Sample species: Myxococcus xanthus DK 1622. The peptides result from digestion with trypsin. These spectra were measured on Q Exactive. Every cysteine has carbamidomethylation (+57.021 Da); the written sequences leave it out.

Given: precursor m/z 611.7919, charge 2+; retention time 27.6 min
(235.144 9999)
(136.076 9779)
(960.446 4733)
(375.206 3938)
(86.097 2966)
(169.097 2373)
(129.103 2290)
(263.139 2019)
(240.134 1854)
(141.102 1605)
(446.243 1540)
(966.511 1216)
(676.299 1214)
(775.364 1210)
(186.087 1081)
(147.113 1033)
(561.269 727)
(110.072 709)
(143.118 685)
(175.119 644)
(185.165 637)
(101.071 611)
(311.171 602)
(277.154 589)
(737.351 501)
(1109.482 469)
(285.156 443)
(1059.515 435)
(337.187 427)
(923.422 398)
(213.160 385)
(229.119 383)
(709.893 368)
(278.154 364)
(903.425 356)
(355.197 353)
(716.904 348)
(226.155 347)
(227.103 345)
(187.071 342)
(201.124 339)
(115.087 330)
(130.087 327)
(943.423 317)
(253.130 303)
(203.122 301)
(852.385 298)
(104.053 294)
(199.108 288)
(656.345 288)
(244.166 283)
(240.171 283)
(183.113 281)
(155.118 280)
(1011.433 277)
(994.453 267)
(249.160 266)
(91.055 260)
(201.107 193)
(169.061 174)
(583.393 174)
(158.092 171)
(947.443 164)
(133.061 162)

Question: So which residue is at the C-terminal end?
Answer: It is lysine (K).

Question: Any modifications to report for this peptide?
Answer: Nope.

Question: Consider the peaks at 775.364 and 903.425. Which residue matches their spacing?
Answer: The two peaks differ by 128.061; this matches glutamine (Q), residue mass 128.059.

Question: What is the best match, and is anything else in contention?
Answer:
  YVGQVDDAPMK - firm, 99%

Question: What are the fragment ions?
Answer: a2 235.144 | Imm-Y 136.076 | y9 960.446 | y3 375.206 | int(AP) 169.097 | y1-H2O 129.103 | b2 263.139 | int(AP-CO) 141.102 | y4 446.243 | y6 676.299 | y7 775.364 | int(GQ) 186.087 | y1 147.113 | y5 561.269 | Imm-Q 101.071 | int(VGQ) 285.156 | y10 1059.515 | y2 278.154 | y8 903.425 | int(DA) 187.071 | y1-NH3 130.087 | y9-NH3 943.423 | Imm-M 104.053 | int(GQ-CO) 158.092

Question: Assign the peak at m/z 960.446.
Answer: m/z 960.446: y9, the last 9 residues (GQVDDAPMK), charge 1+.

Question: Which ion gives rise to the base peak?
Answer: At m/z 235.144: a2, corresponding to the first 2 residues (YV), charge 1+, minus CO.